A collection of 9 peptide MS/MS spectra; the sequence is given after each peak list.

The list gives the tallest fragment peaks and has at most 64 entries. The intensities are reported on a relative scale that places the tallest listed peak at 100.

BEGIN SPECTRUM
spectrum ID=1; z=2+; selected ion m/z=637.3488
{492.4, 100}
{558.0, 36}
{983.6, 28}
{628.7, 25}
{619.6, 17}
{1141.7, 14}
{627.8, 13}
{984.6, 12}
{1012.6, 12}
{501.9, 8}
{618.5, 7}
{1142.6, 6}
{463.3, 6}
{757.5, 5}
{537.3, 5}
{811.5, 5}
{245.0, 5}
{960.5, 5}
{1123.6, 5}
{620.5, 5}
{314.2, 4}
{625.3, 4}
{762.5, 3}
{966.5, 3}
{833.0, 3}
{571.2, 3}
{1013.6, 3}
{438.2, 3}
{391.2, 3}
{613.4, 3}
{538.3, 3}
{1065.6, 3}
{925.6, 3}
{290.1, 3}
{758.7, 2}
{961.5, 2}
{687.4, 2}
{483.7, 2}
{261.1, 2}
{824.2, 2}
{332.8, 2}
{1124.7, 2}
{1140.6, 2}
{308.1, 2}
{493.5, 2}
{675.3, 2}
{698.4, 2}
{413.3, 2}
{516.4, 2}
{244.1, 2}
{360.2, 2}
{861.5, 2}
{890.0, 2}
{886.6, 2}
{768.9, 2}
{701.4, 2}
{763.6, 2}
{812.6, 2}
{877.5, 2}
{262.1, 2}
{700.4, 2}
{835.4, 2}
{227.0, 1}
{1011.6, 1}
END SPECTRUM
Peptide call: K(+4.03)ESYSVYVYK(+4.03)
Probability: 0.99
Cleavages seen: 7 of 9
Residues whose order the peaks leave open: S5-V6, Y9-K10
Ion assignments: 314.2 (y2); 413.3 (y3); 463.3 (y7^2+); 628.7 (parent-H2O^2+); 698.4 (b6); 762.5 (y6); 763.6 (y6 iso1); 861.5 (b7); 925.6 (y7); 960.5 (b8); 961.5 (b8 iso1); 1012.6 (y8); 1013.6 (y8 iso1); 1141.7 (y9); 1142.6 (y9 iso1)

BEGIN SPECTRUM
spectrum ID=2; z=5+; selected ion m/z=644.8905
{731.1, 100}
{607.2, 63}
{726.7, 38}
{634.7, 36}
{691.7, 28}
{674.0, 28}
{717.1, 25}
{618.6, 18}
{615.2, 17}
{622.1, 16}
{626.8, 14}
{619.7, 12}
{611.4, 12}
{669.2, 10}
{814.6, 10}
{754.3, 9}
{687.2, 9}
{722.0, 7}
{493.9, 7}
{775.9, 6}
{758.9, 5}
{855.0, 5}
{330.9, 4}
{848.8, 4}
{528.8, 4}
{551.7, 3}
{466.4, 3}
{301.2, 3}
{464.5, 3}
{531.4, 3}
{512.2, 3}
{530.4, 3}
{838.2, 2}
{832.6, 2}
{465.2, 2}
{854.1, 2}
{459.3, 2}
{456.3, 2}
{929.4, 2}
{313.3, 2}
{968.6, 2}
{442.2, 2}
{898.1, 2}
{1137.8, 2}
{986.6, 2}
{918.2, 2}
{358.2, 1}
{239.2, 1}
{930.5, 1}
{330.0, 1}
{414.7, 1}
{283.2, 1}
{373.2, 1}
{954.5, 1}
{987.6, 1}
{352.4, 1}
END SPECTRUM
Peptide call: DGQGTAGGHGSGGGQR(+6.02)PGGGHGSGGGQGPGDGHGSGGGK(+4.03)
Probability: 0.90
Cleavages seen: 10 of 38
Residues whose order the peaks leave open: D1-Q3, G4-T5, G7-G10, S11-G22, S23-G24, G25-Q27, P29-D31, G32-H33, G34-K39
Ion assignments: 301.2 (b3); 330.9 (y8^2+); 459.3 (b5); 465.2 (y11^2+); 466.4 (y6); 493.9 (y12^2+); 512.2 (b6-H2O); 530.4 (b6); 615.2 (y15^2+); 687.2 (y17^2+); 838.2 (b10)

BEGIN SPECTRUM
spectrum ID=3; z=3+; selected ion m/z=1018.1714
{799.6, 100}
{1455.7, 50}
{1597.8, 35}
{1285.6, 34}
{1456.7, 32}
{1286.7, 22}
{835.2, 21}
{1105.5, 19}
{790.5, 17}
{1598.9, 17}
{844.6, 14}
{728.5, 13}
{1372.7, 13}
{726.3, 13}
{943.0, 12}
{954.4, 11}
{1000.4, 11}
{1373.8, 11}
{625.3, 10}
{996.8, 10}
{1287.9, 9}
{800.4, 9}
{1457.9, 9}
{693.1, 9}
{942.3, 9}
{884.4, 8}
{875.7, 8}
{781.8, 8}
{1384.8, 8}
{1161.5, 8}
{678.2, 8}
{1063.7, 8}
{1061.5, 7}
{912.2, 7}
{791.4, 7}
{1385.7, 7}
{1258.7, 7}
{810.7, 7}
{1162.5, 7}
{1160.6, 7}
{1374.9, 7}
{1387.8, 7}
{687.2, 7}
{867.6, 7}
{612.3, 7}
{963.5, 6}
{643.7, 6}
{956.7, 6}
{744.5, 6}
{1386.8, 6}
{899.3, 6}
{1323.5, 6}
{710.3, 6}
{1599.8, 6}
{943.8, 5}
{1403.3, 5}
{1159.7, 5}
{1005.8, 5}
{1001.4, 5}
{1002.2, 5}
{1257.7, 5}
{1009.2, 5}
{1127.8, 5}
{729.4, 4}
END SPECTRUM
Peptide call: K(+4.03)PSLVSDLPWEGAAPQSPSFSGSEDSGSPK(+4.03)
Probability: 0.90
Cleavages seen: 9 of 29
Residues whose order the peaks leave open: K1-D7, P9-W10, E11-A13, P15-Q16, P18-F20, G22-K30
Ion assignments: 693.1 (b13^2+); 728.5 (b14^2+); 790.5 (y16-H2O^2+); 799.6 (y16^2+); 835.2 (y17^2+); 844.6 (b8); 867.6 (y9); 875.7 (b17-H2O^2+); 884.4 (b17^2+); 954.4 (y10); 963.5 (y20^2+); 1127.8 (b10); 1161.5 (y23^2+); 1285.6 (y13); 1286.7 (y13 iso1); 1372.7 (y14); 1373.8 (y14 iso1); 1384.8 (b13); 1385.7 (b13 iso1); 1455.7 (b14); 1456.7 (b14 iso1); 1597.8 (y16); 1598.9 (y16 iso1)

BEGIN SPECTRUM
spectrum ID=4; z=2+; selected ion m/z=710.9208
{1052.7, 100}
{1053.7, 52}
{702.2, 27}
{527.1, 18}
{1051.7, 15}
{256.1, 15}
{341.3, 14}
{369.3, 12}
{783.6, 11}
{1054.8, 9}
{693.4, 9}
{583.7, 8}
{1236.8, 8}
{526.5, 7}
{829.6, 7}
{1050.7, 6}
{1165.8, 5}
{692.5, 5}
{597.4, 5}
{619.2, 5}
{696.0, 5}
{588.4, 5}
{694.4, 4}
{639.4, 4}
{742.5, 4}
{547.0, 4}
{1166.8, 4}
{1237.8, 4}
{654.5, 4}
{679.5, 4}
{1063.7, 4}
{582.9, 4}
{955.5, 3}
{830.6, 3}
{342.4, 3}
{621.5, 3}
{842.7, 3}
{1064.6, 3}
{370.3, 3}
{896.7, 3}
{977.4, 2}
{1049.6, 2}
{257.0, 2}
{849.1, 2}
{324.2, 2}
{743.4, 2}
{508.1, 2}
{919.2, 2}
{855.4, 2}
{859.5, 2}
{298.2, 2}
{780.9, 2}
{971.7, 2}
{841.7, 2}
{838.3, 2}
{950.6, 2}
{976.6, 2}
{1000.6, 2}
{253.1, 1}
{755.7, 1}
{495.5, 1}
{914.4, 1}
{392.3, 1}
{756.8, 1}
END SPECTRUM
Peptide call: LAALPNVYEVISK(+4.03)
Probability: 0.99
Cleavages seen: 7 of 12
Residues whose order the peaks leave open: N6-V7, E9-K13
Ion assignments: 256.1 (b3); 341.3 (a4); 369.3 (b4); 370.3 (b4 iso1); 527.1 (y9^2+); 583.7 (y10^2+); 654.5 (y12^2+); 679.5 (b7); 702.2 (parent-H2O^2+); 742.5 (y6); 743.4 (y6 iso1); 842.7 (b8); 955.5 (y8); 1052.7 (y9); 1053.7 (y9 iso1); 1236.8 (y11); 1237.8 (y11 iso1)

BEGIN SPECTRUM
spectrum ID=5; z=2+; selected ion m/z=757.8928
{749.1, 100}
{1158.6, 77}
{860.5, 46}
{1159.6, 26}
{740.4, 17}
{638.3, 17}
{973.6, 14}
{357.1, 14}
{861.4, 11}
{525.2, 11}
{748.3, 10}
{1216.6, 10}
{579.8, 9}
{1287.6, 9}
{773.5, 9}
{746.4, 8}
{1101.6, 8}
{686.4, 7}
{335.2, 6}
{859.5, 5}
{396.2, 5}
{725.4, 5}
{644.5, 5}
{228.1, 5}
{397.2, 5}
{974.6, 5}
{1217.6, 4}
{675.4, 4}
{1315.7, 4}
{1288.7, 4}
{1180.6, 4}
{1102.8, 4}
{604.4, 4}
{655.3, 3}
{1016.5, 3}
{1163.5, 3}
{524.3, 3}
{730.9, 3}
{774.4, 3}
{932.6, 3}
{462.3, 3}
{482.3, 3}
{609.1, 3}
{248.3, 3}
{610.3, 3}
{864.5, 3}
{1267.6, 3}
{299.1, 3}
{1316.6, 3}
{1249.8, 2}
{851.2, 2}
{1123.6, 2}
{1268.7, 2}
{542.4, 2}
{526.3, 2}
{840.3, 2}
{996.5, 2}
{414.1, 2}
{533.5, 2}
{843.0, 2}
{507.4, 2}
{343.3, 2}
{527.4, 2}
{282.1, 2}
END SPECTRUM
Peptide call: QAVDQISSGFFSPK(+4.03)
Probability: 0.99
Cleavages seen: 10 of 13
Residues whose order the peaks leave open: Q1-A2, G9-F10, P13-K14
Ion assignments: 248.3 (y2); 282.1 (b3-NH3); 299.1 (b3); 335.2 (y3); 396.2 (b4-H2O); 414.1 (b4); 482.3 (y4); 524.3 (b5-H2O); 525.2 (b5-NH3); 526.3 (b5-NH3 iso1); 542.4 (b5); 638.3 (b6-NH3); 655.3 (b6); 686.4 (y6); 725.4 (b7-NH3); 749.1 (parent-H2O^2+); 773.5 (y7); 774.4 (y7 iso1); 860.5 (y8); 861.4 (y8 iso1); 973.6 (y9); 974.6 (y9 iso1); 1016.5 (b10-NH3); 1101.6 (y10); 1102.8 (y10 iso1); 1163.5 (b11-NH3); 1180.6 (b11); 1216.6 (y11); 1217.6 (y11 iso1); 1249.8 (b12-H2O); 1267.6 (b12); 1268.7 (b12 iso1); 1315.7 (y12); 1316.6 (y12 iso1)

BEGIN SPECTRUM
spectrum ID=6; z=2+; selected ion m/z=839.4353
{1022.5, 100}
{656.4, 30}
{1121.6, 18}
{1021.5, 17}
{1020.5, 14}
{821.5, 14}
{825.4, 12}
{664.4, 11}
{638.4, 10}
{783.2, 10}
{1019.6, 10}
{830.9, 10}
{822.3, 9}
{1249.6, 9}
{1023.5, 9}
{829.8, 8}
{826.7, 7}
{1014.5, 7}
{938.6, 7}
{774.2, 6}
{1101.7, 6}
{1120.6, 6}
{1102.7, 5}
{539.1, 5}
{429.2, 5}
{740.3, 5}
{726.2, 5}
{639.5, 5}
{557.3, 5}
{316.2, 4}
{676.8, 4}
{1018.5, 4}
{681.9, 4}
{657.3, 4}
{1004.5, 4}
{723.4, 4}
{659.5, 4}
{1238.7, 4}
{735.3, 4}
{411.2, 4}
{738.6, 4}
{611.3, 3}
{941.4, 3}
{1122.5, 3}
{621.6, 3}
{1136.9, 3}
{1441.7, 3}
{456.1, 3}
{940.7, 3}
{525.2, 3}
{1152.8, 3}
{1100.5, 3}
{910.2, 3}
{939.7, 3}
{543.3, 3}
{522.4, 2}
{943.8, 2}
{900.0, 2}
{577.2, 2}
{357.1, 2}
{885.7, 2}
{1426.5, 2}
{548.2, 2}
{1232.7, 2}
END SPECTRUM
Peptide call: SLDIQVPNFPADETK(+4.03)
Probability: 0.90
Cleavages seen: 5 of 14
Residues whose order the peaks leave open: S1-D3, P7-F9, P10-K15
Ion assignments: 316.2 (b3); 411.2 (b4-H2O); 429.2 (b4); 557.3 (b5); 638.4 (b6-H2O); 639.5 (b6-H2O iso1); 656.4 (b6); 657.3 (b6 iso1); 664.4 (y6); 681.9 (y12^2+); 735.3 (b7-H2O); 1004.5 (y9-H2O); 1014.5 (b9); 1022.5 (y9); 1023.5 (y9 iso1); 1121.6 (y10); 1122.5 (y10 iso1); 1232.7 (y11-NH3); 1249.6 (y11)

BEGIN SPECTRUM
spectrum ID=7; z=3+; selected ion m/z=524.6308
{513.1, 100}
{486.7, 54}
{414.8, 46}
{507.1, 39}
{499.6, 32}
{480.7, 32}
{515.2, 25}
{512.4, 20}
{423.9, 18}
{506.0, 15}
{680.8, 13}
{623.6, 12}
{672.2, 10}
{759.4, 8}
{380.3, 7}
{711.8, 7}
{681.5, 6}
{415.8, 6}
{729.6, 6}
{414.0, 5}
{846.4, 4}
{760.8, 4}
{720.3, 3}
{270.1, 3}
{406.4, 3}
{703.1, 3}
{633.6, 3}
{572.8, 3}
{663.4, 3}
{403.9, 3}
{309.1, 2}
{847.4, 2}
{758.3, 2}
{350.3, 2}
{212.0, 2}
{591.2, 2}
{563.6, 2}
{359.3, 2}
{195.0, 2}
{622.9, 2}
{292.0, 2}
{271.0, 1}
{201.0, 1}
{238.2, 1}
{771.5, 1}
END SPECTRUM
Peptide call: NPDTQWITK(+4.03)PVHK(+4.03)
Probability: 0.99
Cleavages seen: 4 of 12
Residues whose order the peaks leave open: Q5-K13
Ion assignments: 212.0 (b2); 486.7 (y12^3+); 572.8 (y9^2+); 623.6 (y10^2+); 672.2 (y11-H2O^2+); 680.8 (y11^2+); 729.6 (y12^2+)

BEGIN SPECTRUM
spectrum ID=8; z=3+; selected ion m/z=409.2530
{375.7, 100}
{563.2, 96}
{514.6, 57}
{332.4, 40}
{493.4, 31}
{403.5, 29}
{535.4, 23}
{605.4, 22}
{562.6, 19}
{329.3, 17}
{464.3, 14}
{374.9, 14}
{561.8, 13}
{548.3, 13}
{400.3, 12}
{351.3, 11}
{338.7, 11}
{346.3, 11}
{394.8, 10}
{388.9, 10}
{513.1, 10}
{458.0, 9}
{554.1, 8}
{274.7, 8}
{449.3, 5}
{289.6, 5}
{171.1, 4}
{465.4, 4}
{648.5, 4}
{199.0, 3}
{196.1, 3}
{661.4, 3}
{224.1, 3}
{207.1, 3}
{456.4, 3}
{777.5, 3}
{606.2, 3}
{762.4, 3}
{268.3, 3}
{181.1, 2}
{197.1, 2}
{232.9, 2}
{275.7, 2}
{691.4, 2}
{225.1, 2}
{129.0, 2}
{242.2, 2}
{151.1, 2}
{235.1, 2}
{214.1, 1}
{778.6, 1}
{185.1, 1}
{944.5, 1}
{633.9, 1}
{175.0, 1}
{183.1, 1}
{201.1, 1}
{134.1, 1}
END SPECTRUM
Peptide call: TPLHEIALSIK(+4.03)
Probability: 0.99
Cleavages seen: 8 of 10
Residues whose order the peaks leave open: S9-K11
Ion assignments: 171.1 (a2); 181.1 (b2-H2O); 199.0 (b2); 232.9 (y4^2+); 268.3 (y5^2+); 289.6 (b5^2+); 346.3 (b6^2+); 351.3 (y3); 375.7 (y10^3+); 403.5 (parent-H2O^3+); 449.3 (b4); 458.0 (y8^2+); 464.3 (y4); 465.4 (y4 iso1); 514.6 (y9^2+); 535.4 (y5); 563.2 (y10^2+); 648.5 (y6); 691.4 (b6); 762.4 (b7); 777.5 (y7); 778.6 (y7 iso1)

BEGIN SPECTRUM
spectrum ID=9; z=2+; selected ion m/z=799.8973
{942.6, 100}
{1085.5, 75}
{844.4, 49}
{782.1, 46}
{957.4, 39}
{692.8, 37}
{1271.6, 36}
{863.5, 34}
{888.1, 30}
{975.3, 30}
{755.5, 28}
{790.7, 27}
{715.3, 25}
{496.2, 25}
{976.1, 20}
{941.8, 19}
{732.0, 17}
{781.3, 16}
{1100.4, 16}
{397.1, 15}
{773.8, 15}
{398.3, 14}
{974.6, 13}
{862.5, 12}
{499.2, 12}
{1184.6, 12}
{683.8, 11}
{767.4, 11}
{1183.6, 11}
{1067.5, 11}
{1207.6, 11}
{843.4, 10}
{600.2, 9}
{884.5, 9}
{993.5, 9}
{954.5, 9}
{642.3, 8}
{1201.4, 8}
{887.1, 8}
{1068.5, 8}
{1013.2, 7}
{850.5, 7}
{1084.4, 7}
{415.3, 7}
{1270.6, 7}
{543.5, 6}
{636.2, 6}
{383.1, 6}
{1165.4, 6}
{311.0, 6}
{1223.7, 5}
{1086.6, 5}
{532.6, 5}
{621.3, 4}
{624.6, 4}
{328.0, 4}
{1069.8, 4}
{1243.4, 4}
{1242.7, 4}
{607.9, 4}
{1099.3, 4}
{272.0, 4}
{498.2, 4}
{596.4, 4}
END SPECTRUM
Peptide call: DVISVQLEDTTSC(+57.02)K(+4.03)
Probability: 0.99
Cleavages seen: 10 of 13
Residues whose order the peaks leave open: D1-V2, T11-S12, C13-K14
Ion assignments: 311.0 (y2); 328.0 (b3); 397.1 (b4-H2O); 415.3 (b4); 496.2 (b5-H2O); 499.2 (y4); 600.2 (y5); 636.2 (y11^2+); 642.3 (b6); 683.8 (y12-H2O^2+); 692.8 (y12^2+); 715.3 (y6); 755.5 (b7); 790.7 (parent-H2O^2+); 844.4 (y7); 884.5 (b8); 957.4 (y8); 1067.5 (y9-H2O); 1085.5 (y9); 1086.6 (y9 iso1); 1100.4 (b10); 1183.6 (b11-H2O); 1184.6 (y10); 1270.6 (b12-H2O); 1271.6 (y11)

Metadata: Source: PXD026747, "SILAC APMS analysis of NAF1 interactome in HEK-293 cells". Sample: Homo sapiens. Proteins were digested with trypsin. Data acquired on LTQ Orbitrap Elite. Expect fragment mass errors of up to 0.5 m/z.